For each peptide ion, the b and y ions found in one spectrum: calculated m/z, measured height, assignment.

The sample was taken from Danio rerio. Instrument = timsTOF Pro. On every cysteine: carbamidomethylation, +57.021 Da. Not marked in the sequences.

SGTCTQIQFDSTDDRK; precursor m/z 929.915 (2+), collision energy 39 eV
(246.108 7) b3
(303.214 29) y2
(406.139 100) b4
(418.241 37) y3
(507.187 43) b5
(533.268 16) y4
(634.315 31) y5
(635.245 33) b6
(721.348 9) y6
(748.329 7) b7
(836.374 29) y7
(876.388 31) b8
(983.443 21) y8
(1111.501 34) y9
(1138.483 28) b10
(1224.585 42) y10
(1352.644 33) y11

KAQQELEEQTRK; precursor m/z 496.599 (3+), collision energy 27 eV
(266.664 30) y4 2+
(293.153 6) b5 2+
(303.214 37) y2
(328.198 14) b3
(331.185 42) y5 2+
(349.695 20) b6 2+
(395.706 29) y6 2+
(404.262 79) y3
(452.248 45) y7 2+
(456.257 43) b4
(516.770 21) y8 2+
(532.320 40) y4
(580.799 30) y9 2+
(585.299 34) b5
(644.828 15) y10 2+
(661.363 100) y5
(671.341 28) b11 2+
(680.347 35) y11 2+
(698.383 58) b6
(790.405 33) y6
(827.426 10) b7
(903.489 18) y7
(956.468 12) b8
(1032.532 21) y8
(1160.591 5) y9

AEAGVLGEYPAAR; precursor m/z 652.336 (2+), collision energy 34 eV
(201.087 1) b2
(246.156 1) y2
(272.124 5) b3
(317.193 1) y3
(329.146 14) b4
(414.246 11) y4
(428.214 11) b5
(541.298 4) b6
(577.309 18) y5
(598.320 1) b7
(706.352 13) y6
(727.362 1) b8
(763.373 100) y7
(876.457 99) y8
(890.425 1) b9
(975.526 8) y9
(987.478 1) b10
(1032.547 14) y10
(1058.515 1) b11
(1103.584 7) y11
(1129.552 1) b12
(1232.627 1) y12

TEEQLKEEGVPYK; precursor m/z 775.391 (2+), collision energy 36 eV
(310.176 23) y2
(360.140 18) b3
(407.229 100) y3
(488.199 22) b4
(506.297 6) y4
(563.319 16) y5
(601.283 16) b5
(692.361 12) y6
(821.404 24) y7
(858.420 14) b7
(949.499 29) y8
(987.463 18) b8
(1044.484 7) b9
(1062.583 5) y9
(1143.553 6) b10
(1190.642 30) y10

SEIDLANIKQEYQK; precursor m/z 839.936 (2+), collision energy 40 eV
(217.082 32) b2
(275.171 19) y2
(330.166 24) b3
(438.235 30) y3
(445.193 100) b4
(558.277 21) b5
(567.277 22) y4
(629.314 11) b6
(695.336 21) y5
(743.357 22) b7
(823.431 24) y6
(856.441 12) b8
(936.515 10) y7
(1050.558 19) y8
(1112.595 17) b10
(1121.595 4) y9
(1234.679 13) y10
(1241.637 4) b11
(1349.706 5) y11